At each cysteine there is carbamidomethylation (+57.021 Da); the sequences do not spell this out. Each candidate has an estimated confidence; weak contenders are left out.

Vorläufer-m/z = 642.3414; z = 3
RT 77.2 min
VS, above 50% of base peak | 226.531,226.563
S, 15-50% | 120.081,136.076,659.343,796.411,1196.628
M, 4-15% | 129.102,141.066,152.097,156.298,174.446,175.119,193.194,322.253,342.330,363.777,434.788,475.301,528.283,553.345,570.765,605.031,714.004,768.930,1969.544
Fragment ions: 175.12 y1 +R; 659.34 y6; 796.41 y7 +H; 1196.63 y11; 768.93 y15^2+
Candidate: ADTTGALVSSLLHADAQVR 90%
PTMs: none
Chemical formula: C81H137N25O29
Calculated mass: 1924.0014 Da
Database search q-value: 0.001
Protein: DUF862-domain-containing protein (FOMPIDRAFT_1025353, S8DVA1)
Observed mass: 1924.002 Da
Order not fixed by the main ion series: A1-T4, G5-V8, S9-L12, A14-V18

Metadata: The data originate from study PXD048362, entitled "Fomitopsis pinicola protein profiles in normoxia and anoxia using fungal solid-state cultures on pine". In terms of species, the sample is from Fomitopsis pinicola. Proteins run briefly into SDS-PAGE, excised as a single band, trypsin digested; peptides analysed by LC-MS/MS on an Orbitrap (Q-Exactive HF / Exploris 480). Cleaved with trypsin. Instrument of acquisition: Orbitrap Exploris 480.